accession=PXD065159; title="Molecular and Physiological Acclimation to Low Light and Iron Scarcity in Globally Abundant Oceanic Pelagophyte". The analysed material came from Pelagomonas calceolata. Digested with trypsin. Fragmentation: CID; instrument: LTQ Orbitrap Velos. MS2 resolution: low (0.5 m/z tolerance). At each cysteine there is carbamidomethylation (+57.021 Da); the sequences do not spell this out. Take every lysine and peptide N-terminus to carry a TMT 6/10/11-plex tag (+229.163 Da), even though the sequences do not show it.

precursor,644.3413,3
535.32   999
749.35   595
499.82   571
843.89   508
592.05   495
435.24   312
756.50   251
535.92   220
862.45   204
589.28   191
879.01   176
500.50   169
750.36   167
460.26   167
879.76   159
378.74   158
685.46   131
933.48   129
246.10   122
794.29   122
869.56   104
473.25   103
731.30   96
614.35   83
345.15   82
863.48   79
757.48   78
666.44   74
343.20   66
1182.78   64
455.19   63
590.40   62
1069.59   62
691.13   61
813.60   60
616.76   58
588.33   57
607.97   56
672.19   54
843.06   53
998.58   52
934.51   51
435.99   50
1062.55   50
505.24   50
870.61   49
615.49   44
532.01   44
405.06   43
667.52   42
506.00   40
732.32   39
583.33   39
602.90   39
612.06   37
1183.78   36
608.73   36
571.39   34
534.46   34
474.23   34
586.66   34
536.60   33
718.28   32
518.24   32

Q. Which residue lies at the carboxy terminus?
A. Arginine, i.e. R.

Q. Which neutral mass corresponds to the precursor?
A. Mass (neutral) 1930.002 Da, computed as (m/z − 1.00728) × 3.

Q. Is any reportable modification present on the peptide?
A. No modification to report.

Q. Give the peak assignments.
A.
mz,ion
246.10,y(2)
345.15,y(3)
460.26,y(4)
589.28,y(5)
749.35,y(6)
862.45,y(7)
933.48,y(8)
1062.55,y(9)
532.01,y(9) 2+
588.33,y(10) 2+
614.35,b(4)
685.46,b(5)
756.50,b(6)
378.74,b(6) 2+
869.56,b(7)
435.24,b(7) 2+
998.58,b(8)
499.82,b(8) 2+
1069.59,b(9)
535.32,b(9) 2+
1182.78,b(10)
592.05,b(10) 2+
794.29,b(13) 2+
843.89,b(14) 2+
879.01,b(15) 2+
571.39,y(5)-H2O
731.30,y(6)-H2O
473.25,a(3)
590.40,y(5) isotope
615.49,b(4) isotope
750.36,y(6) isotope
757.48,b(6) isotope
863.48,y(7) isotope
870.61,b(7) isotope
934.51,y(8) isotope
1183.78,b(10) isotope

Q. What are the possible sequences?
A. EAALAALEALCEDVAR 99%

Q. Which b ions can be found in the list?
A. b4, b5, b6, b7, b8, b9, b10, b13, b14 and b15.

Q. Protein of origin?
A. Uncharacterized protein (PECAL_6P00950, A0A8J2T192), residues 124 to 139 (not unique: other genes encoding it, 1).